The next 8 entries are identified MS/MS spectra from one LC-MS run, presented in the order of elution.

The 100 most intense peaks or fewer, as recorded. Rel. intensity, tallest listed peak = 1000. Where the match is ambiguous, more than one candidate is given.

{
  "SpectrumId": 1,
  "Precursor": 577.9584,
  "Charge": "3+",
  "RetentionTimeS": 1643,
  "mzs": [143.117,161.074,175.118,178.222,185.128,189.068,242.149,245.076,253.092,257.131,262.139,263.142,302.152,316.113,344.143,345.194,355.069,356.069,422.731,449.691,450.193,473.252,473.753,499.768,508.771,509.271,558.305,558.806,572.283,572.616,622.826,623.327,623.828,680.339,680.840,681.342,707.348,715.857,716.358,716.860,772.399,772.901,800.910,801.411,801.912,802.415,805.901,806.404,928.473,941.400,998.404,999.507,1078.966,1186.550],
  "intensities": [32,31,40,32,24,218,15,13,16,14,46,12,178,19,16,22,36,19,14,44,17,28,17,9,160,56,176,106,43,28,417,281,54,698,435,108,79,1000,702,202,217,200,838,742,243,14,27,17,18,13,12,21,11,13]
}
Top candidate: MGLADEVATYHRVNR
Est. probability: 99%
PTMs: none | Monoisotopic mass: 1730.8522 Da | Taxon: Mycolicibacterium smegmatis
Fragment assignments:
- 161.074: a2+
- 175.118: y1+
- 185.128: int LA
- 189.068: b2+
- 242.149: int GLA
- 245.076: int DE
- 302.152: b3+
- 316.113: int ADE
- 344.143: int DEV
- 422.731: y6++
- 473.252: y7++
- 473.753: y7++ isotope
- 499.768: y8-H2O++
- 508.771: y8++
- 509.271: y8++ isotope
- 558.305: y9++
- 558.806: y9++ isotope
- 572.283: parent-NH3+++
- 572.616: parent-NH3+++ isotope
- 622.826: y10++
- 623.327: y10++ isotope
- 623.828: y10++ 2nd isotope
- 680.339: y11++
- 680.840: y11++ isotope
- 681.342: y11++ 2nd isotope
- 707.348: y12-NH3++
- 715.857: y12++
- 716.358: y12++ isotope
- 716.860: y12++ 2nd isotope
- 772.399: y13++
- 772.901: y13++ isotope
- 800.910: y14++
- 801.411: y14++ isotope
- 801.912: y14++ 2nd isotope
- 802.415: y14++ 3rd isotope
- 928.473: y7-NH3+
- 999.507: y8-NH3+

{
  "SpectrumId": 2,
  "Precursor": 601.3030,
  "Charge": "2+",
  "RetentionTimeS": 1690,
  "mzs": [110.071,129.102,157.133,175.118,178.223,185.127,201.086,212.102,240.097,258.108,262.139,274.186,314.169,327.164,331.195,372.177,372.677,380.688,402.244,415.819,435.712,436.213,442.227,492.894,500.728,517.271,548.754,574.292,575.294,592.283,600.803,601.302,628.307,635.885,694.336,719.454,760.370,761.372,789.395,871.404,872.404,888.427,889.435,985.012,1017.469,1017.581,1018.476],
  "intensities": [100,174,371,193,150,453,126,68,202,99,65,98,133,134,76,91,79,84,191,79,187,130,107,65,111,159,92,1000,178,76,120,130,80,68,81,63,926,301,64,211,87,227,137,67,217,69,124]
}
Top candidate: LAEQWGDQVR
Est. probability: 99%
PTMs: none | Monoisotopic mass: 1200.5887 Da
Fragment assignments:
- 157.133: a2+
- 175.118: y1+
- 185.127: b2+
- 201.086: int AE
- 240.097: int EQ-H2O
- 258.108: int EQ
- 274.186: y2+
- 314.169: b3+
- 372.177: y6-NH3++
- 372.677: y6-NH3++ isotope
- 380.688: y6++
- 402.244: y3+
- 435.712: y7-H2O++
- 436.213: y7-H2O++ isotope
- 442.227: b4+
- 500.728: y8-NH3++
- 517.271: y4+
- 574.292: y5+
- 575.294: y5+ isotope
- 601.302: parent++
- 628.307: b5+
- 760.370: y6+
- 761.372: y6+ isotope
- 871.404: y7-NH3+
- 872.404: y7-NH3+ isotope
- 888.427: y7+
- 889.435: y7+ isotope
- 1017.469: y8+
- 1018.476: y8+ isotope

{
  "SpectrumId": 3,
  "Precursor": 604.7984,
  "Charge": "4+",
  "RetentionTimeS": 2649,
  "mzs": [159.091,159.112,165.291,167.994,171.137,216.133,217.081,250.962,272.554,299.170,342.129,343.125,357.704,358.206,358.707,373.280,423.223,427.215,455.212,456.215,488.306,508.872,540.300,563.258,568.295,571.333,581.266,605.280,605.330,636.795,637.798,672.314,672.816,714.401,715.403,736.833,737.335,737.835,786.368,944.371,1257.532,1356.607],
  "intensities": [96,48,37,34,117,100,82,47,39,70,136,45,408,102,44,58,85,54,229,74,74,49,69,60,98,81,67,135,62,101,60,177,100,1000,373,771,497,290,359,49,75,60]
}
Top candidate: SKAEIDTQDHFAEVMPEDLIK
Est. probability: 90%
PTMs: none | Monoisotopic mass: 2415.1628 Da | Taxon: Mycolicibacterium smegmatis
Fragment assignments:
- 216.133: b2+
- 217.081: int DT
- 342.129: int PED
- 357.704: y6++
- 358.206: y6++ isotope
- 358.707: y6++ 2nd isotope
- 373.280: y3+
- 423.223: y7++
- 455.212: int PEDL
- 456.215: int PEDL isotope
- 488.306: y4+
- 563.258: b10++
- 568.295: int PEDLI
- 636.795: b11++
- 672.314: b12++
- 672.816: b12++ isotope
- 714.401: y6+
- 715.403: y6+ isotope
- 736.833: b13++
- 737.335: b13++ isotope
- 737.835: b13++ 2nd isotope
- 786.368: b14++

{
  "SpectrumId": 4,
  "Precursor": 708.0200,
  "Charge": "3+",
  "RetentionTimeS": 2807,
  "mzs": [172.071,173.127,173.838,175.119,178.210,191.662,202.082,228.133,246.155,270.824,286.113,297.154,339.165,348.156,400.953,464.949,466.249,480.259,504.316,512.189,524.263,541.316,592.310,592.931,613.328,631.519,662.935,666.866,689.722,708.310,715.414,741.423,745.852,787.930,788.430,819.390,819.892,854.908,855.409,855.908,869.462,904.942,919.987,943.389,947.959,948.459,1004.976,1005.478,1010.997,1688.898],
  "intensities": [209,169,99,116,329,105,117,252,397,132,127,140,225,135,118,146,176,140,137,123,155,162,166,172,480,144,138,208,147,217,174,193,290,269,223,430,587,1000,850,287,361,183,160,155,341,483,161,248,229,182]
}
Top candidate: INSVAFSIEDDSDLVRDAR
Est. probability: 90%
PTMs: none | Monoisotopic mass: 2121.0338 Da | Taxon: Mycolicibacterium smegmatis
Fragment assignments:
- 175.119: y1+
- 228.133: b2+
- 246.155: y2+
- 297.154: b3-H2O+
- 466.249: y8++
- 745.852: y13++
- 819.390: y14++
- 819.892: y14++ isotope
- 854.908: y15++
- 855.409: y15++ isotope
- 855.908: y15++ 2nd isotope
- 947.959: y17++
- 948.459: y17++ isotope
- 1004.976: y18++
- 1005.478: y18++ isotope

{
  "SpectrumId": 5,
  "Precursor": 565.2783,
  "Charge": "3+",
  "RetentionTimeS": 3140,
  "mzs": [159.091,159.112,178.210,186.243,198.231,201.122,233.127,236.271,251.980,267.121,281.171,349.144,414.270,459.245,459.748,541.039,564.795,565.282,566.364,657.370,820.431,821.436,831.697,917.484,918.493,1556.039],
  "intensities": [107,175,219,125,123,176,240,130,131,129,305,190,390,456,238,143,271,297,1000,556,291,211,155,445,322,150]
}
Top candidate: AGEVFDSAPYGWPVAK
Est. probability: 90%
PTMs: none | Monoisotopic mass: 1692.8148 Da
Fragment assignments:
- 159.091: W immonium
- 159.112: y3++
- 201.122: y2-NH3+
- 414.270: y4+
- 459.245: y8++
- 459.748: y8++ isotope
- 657.370: y6+
- 820.431: y7+
- 821.436: y7+ isotope
- 917.484: y8+
- 918.493: y8+ isotope

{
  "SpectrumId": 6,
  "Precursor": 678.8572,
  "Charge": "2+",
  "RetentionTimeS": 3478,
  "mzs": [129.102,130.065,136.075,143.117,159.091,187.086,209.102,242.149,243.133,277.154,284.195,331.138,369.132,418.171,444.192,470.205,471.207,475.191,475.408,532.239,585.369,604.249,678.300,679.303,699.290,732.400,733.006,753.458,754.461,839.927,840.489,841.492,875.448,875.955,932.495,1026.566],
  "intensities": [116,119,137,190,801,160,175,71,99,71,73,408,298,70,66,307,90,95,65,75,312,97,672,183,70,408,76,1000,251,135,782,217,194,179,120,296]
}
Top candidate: SGWWSPAPLRLS
Est. probability: 90%
PTMs: none | Monoisotopic mass: 1355.6986 Da | Taxon: Mycolicibacterium smegmatis
Fragment assignments:
- 159.091: W immonium
- 331.138: b3+
- 585.369: y5+
- 604.249: b5+
- 753.458: y7+
- 754.461: y7+ isotope
- 840.489: y8+
- 841.492: y8+ isotope
- 1026.566: y9+

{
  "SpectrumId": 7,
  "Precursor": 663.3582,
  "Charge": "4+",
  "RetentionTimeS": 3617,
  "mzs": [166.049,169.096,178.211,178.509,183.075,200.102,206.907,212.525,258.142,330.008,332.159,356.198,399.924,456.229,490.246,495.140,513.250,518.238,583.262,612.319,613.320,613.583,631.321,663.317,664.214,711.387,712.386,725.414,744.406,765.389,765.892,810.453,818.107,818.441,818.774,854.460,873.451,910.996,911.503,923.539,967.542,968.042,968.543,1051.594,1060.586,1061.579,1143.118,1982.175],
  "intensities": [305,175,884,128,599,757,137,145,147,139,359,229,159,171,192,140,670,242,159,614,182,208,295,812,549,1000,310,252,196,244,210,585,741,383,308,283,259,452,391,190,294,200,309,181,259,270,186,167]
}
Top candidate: AQPAYWLLEEAKQAQLVVVGSHGR
Est. probability: 99%
PTMs: none | Monoisotopic mass: 2649.4027 Da | Taxon: Mycolicibacterium smegmatis
Fragment assignments:
- 169.096: int PA
- 183.075: b2-NH3+
- 200.102: b2+
- 332.159: int PAY
- 356.198: y7++
- 456.229: y4+
- 513.250: y5+
- 518.238: int PAYW
- 612.319: y6+
- 613.320: y6+ isotope
- 613.583: y22++++
- 631.321: int PAYWL
- 711.387: y7+
- 712.386: y7+ isotope
- 725.414: y14++
- 744.406: int PAYWLL
- 810.453: y8+
- 854.460: y16++
- 910.996: y17++
- 911.503: y17++ isotope
- 923.539: y9+
- 967.542: y18++
- 968.042: y18++ isotope
- 968.543: y18++ 2nd isotope
- 1051.594: y10+
- 1060.586: y19++

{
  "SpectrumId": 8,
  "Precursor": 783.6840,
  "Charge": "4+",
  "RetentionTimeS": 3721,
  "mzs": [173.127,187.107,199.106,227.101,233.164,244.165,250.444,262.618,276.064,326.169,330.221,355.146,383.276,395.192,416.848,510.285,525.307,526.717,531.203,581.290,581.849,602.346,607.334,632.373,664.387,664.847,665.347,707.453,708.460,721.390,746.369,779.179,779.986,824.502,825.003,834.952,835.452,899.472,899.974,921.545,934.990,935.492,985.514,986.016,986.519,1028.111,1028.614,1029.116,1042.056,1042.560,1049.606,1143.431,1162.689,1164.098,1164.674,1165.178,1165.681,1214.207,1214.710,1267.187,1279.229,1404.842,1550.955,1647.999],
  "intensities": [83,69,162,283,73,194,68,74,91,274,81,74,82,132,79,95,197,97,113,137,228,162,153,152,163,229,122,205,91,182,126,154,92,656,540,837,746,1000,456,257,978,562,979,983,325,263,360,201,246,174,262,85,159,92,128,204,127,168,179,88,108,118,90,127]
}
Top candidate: LLRPGGLVDQLTAEGGLLDRLTAENGPVTR
Est. probability: 90%
PTMs: none | Monoisotopic mass: 3130.7099 Da | Taxon: Mycolicibacterium smegmatis
Fragment assignments:
- 383.276: b3+
- 525.307: b10++
- 581.849: b11++
- 607.334: y11++
- 632.373: b12++
- 664.847: y12++
- 665.347: y12++ isotope
- 707.453: b7+
- 708.460: b7+ isotope
- 721.390: y13++
- 779.179: parent-H2O++++
- 834.952: y16++
- 835.452: y16++ isotope
- 899.472: y17++
- 899.974: y17++ isotope
- 921.545: b9+
- 934.990: y18++
- 935.492: y18++ isotope
- 985.514: y19++
- 986.016: y19++ isotope
- 986.519: y19++ 2nd isotope
- 1042.056: y20++
- 1042.560: y20++ isotope
- 1049.606: b10+
- 1162.689: b11+

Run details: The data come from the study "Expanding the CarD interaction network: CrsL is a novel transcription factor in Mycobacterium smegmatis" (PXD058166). The sample was sourced from Mycolicibacterium smegmatis. Conditions of this sample: material: cells; genotype: ApeB-FLAG; treatment: anhydrotetracycline induction; dose: 10 ng/mL anhydrotetracycline; time: stationary phase (24 h); medium: Middlebrook 7H9 with 0.2% glycerol and 0.05% Tween 80; extract: anti-FLAG immunoprecipitation eluate. Enzyme: trypsin. These are HCD spectra acquired on Orbitrap Fusion Lumos.